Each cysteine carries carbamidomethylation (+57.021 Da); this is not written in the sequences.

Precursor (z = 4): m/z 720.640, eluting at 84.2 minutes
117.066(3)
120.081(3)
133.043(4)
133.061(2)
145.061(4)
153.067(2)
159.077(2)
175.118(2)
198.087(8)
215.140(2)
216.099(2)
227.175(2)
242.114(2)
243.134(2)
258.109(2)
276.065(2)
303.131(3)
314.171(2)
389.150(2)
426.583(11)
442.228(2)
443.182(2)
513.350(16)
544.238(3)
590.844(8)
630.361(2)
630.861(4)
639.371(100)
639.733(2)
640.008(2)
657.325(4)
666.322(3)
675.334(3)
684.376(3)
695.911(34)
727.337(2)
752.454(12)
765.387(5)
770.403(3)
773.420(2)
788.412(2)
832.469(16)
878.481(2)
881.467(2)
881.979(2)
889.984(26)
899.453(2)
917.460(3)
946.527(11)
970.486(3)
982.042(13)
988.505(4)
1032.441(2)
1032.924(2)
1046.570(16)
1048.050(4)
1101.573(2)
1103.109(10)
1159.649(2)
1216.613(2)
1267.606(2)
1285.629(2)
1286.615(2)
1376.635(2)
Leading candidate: GSASGTTLLEALDCILPPTRPTDKPLR - almost certain, 99%
Molecular formula: C124H211N35O41S; Intensity explained: 88%; Cleavages seen: 16 of 26; Protein: Elongation factor 1-alpha 1 (Eef1a1, P10126); Protein positions: 221-247; Cleavage: one end was not made by the enzyme; Residues the ladder does not order: G1-S2, G5-T7, P18-D23, K24-L26
Fragment assignments:
117.066(3) a2
120.081(3) ?
133.043(4) C(cam) immonium
133.061(2) ?
145.061(4) b2
153.067(2) ?
159.077(2) SA internal
175.118(2) y1
198.087(8) b3-H2O
215.140(2) TL internal
216.099(2) b3
227.175(2) LL internal
242.114(2) ?
243.134(2) LE internal
258.109(2) ?
276.065(2) DC internal
303.131(3) b4
314.171(2) LEA internal
389.150(2) LDC internal
426.583(11) y11+++
442.228(2) PTDK internal
443.182(2) b6-H2O
513.350(16) y4
544.238(3) b7-H2O
590.844(8) y10++
630.361(2) y11-H2O++
630.861(4) y11-NH3++
639.371(100) y11++
639.733(2) ?
640.008(2) ?
657.325(4) b8-H2O
666.322(3) ?
675.334(3) b8
684.376(3) ?
695.911(34) y12++
727.337(2) ?
752.454(12) y13++
765.387(5) ?
770.403(3) b9-H2O
773.420(2) ?
788.412(2) b9
832.469(16) y14++
878.481(2) ?
881.467(2) y15-NH3++
881.979(2) ?
889.984(26) y15++
899.453(2) b10-H2O
917.460(3) b10
946.527(11) y16++
970.486(3) b11-H2O
982.042(13) y17++
988.505(4) b11
1032.441(2) ?
1032.924(2) ?
1046.570(16) y18++
1048.050(4) ?
1101.573(2) b12
1103.109(10) y19++
1159.649(2) y20++
1216.613(2) b13
1267.606(2) ?
1285.629(2) ?
1286.615(2) ?
1376.635(2) b14

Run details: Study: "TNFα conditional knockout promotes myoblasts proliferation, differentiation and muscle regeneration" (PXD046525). The sample comes from Mus musculus. The study asks how loss of TNFα in muscle affects myoblast differentiation and which proteins in the TNFα pathway change. Primary myoblasts from floxed control and TNFα conditional knockout mice were differentiated for 2 days, and their nuclear and cytoplasmic proteins were profiled separately. The sample: material: primary myoblasts; genotype: floxed control (Tnf flox); time: 2 days differentiation; extract: cytoplasmic protein fraction. The sample was digested using trypsin. Fragmentation by HCD; spectra measured on Orbitrap Exploris 480.